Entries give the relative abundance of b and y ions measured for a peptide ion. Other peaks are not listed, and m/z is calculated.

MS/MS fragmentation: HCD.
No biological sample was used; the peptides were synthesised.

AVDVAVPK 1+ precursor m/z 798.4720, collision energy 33
[147.113,4.0] <y1>;[171.113,6.0] <b2>;[244.166,54.0] <y2>;[286.140,34.0] <b3>;[343.234,10.0] <y3>;
[385.208,42.0] <b4>;[414.271,6.0] <y4>;[456.245,100.0] <b5>;[513.340,5.0] <y5>;[555.314,18.0] <b6>;
[628.366,2.0] <y6>

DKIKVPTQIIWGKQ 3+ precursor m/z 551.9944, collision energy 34
[147.076,84.0] <y1>;[244.129,27.0] <b2>;[259.640,2.0] <y4^2+>;[275.171,33.0] <y2>;[292.692,2.0] <b5^2+>;
[316.182,11.0] <y5^2+>;[332.193,60.0] <y3>;[341.218,4.0] <b6^2+>;[357.213,18.0] <b3>;[391.742,8.0] <b7^2+>;
[455.771,34.0] <b8^2+>;[512.313,20.0] <b9^2+>;[518.272,100.0] <y4>;[535.803,8.0] <y9^2+>;[568.856,4.0] <b10^2+>;
[584.377,26.0] <b5>;[585.338,4.0] <y10^2+>;[631.356,52.0] <y5>;[649.385,6.0] <y11^2+>;[681.429,2.0] <b6>;
[705.927,6.0] <y12^2+>;[744.440,20.0] <y6>;[782.477,5.0] <b7>;[872.499,4.0] <y7>;[910.536,22.0] <b8>;
[973.547,2.0] <y8>;[1023.620,12.0] <b9>;[1070.599,10.0] <y9>;[1136.704,4.0] <b10>;[1169.668,3.0] <y10>

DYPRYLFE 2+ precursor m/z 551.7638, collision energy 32
[148.060,27.0] <y1>;[279.098,3.0] <b2>;[295.129,18.0] <y2>;[412.719,5.0] <y6^2+>;[532.251,4.0] <b4>;
[695.315,8.0] <b5>;[727.377,4.0] <y5>;[808.399,22.0] <b6>;[824.430,100.0] <y6>;[955.467,10.0] <b7>

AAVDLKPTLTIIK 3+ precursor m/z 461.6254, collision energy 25
[143.081,52.0] <b2>;[147.113,8.0] <y1>;[237.668,1.0] <y4^2+>;[242.150,6.0] <b3>;[260.197,8.0] <y2>;
[357.177,3.0] <b4>;[373.281,2.0] <y3>;[393.260,9.0] <y7^2+>;[457.308,13.0] <y8^2+>;[474.329,5.0] <y4>;
[513.850,23.0] <y9^2+>;[571.363,63.0] <y10^2+>;[587.413,1.0] <y5>;[620.897,100.0] <y11^2+>;[656.416,25.0] <y12^2+>;
[688.460,1.0] <y6>;[785.513,35.0] <y7>;[913.608,2.0] <y8>

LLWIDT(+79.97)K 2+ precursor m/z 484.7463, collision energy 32
[147.113,34.0] <y1>;[227.175,48.0] <b2>;[443.154,22.0] <y3>;[556.238,31.0] <y4>;[742.317,100.0] <y5>;
[855.401,26.0] <y6>

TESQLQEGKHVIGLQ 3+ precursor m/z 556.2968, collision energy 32
[147.076,100.0] <y1>;[231.098,72.0] <b2>;[260.160,13.0] <y2>;[317.182,12.0] <y3>;[318.130,7.0] <b3>;
[430.266,12.0] <y4>;[446.188,5.0] <b4>;[490.780,5.0] <y9^2+>;[529.334,2.0] <y5>;[554.809,6.0] <y10^2+>;
[559.272,5.0] <b5>;[569.778,12.0] <b10^2+>;[611.351,16.0] <y11^2+>;[619.312,8.0] <b11^2+>;[666.393,8.0] <y6>;
[675.380,4.0] <y12^2+>;[704.365,10.0] <b13^2+>;[718.896,58.0] <y13^2+>;[760.907,3.0] <b14^2+>;[783.418,8.0] <y14^2+>;
[794.488,2.0] <y7>;[851.510,10.0] <y8>;[980.552,11.0] <y9>;[1001.490,2.0] <b9>;[1108.611,8.0] <y10>;
[1221.695,8.0] <y11>

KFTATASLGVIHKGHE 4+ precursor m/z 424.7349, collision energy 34
[148.060,28.0] <y1>;[276.171,6.0] <b2>;[285.119,13.0] <y2>;[304.151,18.0] <y5^2+>;[342.141,20.0] <y3>;
[360.693,25.0] <y6^2+>;[377.218,15.0] <b3>;[410.227,11.0] <y7^2+>;[410.732,4.0] <b8^2+>;[438.738,100.0] <y8^2+>;
[439.243,51.0] <b9^2+>;[448.255,29.0] <b4>;[470.236,27.0] <y4>;[495.280,32.0] <y9^2+>;[538.796,34.0] <y10^2+>;
[549.303,18.0] <b5>;[574.315,12.0] <y11^2+>;[607.295,39.0] <y5>;[620.340,10.0] <b6>;[624.838,1.0] <y12^2+>;
[707.372,9.0] <b7>;[720.379,29.0] <y6>;[819.447,3.0] <y7>;[876.469,17.0] <y8>;[877.478,9.0] <b9>

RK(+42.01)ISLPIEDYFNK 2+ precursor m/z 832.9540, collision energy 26
[147.113,14.0] <y1>;[261.156,47.0] <y2>;[327.214,1.0] <b2>;[369.237,8.0] <b6^2+>;[408.224,30.0] <y3>;
[440.298,10.0] <b3>;[490.300,7.0] <b8^2+>;[527.330,5.0] <b4>;[547.814,22.0] <b9^2+>;[571.287,51.0] <y4>;
[629.346,10.0] <b10^2+>;[640.414,77.0] <b5>;[686.314,20.0] <y5>;[702.880,2.0] <b11^2+>;[759.901,2.0] <b12^2+>;
[815.357,11.0] <y6>;[850.551,28.0] <b7>;[979.594,34.0] <b8>;[1025.494,33.0] <y8>;[1094.620,100.0] <b9>;
[1138.578,2.0] <y9>;[1225.610,4.0] <y10>;[1257.684,49.0] <b10>;[1338.694,1.0] <y11>;[1404.752,49.0] <b11>;
[1518.795,18.0] <b12>

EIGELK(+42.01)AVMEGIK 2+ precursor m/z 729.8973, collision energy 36
[147.113,36.0] <y1>;[243.134,18.0] <b2>;[260.197,5.0] <y2>;[300.155,30.0] <b3>;[317.218,33.0] <y3>;
[429.198,8.0] <b4>;[446.261,28.0] <y4>;[459.260,7.0] <y8^2+>;[515.802,2.0] <y9^2+>;[542.282,2.0] <b5>;
[577.301,56.0] <y5>;[676.370,41.0] <y6>;[712.388,2.0] <b6>;[747.407,100.0] <y7>;[917.512,61.0] <y8>;
[1013.534,66.0] <b9>;[1030.597,30.0] <y9>;[1159.639,7.0] <y10>;[1216.661,34.0] <y11>

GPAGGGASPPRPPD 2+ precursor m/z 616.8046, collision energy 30
[134.045,8.0] <y1>;[155.081,31.0] <b2>;[226.119,19.0] <b3>;[231.098,18.0] <y2>;[283.140,18.0] <b4>;
[328.150,20.0] <y3>;[340.162,10.0] <b5>;[397.183,10.0] <b6>;[468.220,17.0] <b7>;[484.251,7.0] <y4>;
[555.252,24.0] <b8>;[581.304,12.0] <y5>;[588.294,16.0] <y13^2+>;[678.357,100.0] <y6>;[765.389,53.0] <y7>;
[836.426,20.0] <y8>;[893.448,22.0] <y9>;[905.459,14.0] <b11>;[950.469,27.0] <y10>;[1007.490,48.0] <y11>;
[1078.528,29.0] <y12>

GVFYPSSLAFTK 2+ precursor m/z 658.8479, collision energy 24
[157.097,4.0] <b2>;[248.160,1.0] <y2>;[304.166,44.0] <b3>;[395.229,2.0] <y3>;[425.737,21.0] <y8^2+>;
[466.266,2.0] <y4>;[467.229,11.0] <b4>;[507.269,13.0] <y9^2+>;[564.282,1.0] <b5>;[580.803,7.0] <y10^2+>;
[666.382,1.0] <y6>;[753.414,4.0] <y7>;[850.467,100.0] <y8>;[1013.530,18.0] <y9>;[1160.599,9.0] <y10>

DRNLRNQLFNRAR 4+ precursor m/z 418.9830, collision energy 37
[175.119,100.0] <y1>;[246.156,22.0] <y2>;[258.654,3.0] <y4^2+>;[272.135,9.0] <b2>;[328.185,17.0] <b5^2+>;
[332.188,26.0] <y5^2+>;[385.207,23.0] <b6^2+>;[386.178,22.0] <b3>;[386.544,4.0] <b9^3+>;[388.730,25.0] <y6^2+>;
[392.223,11.0] <y9^3+>;[402.257,4.0] <y3>;[429.918,9.0] <y10^3+>;[449.236,39.0] <b7^2+>;[452.759,29.0] <y7^2+>;
[467.932,17.0] <y11^3+>;[499.262,40.0] <b4>;[500.271,15.0] <b12^3+>;[505.778,10.0] <b8^2+>;[509.781,20.0] <y8^2+>;
[516.300,13.0] <y4>;[579.312,16.0] <b9^2+>;[587.831,5.0] <y9^2+>;[663.369,4.0] <y5>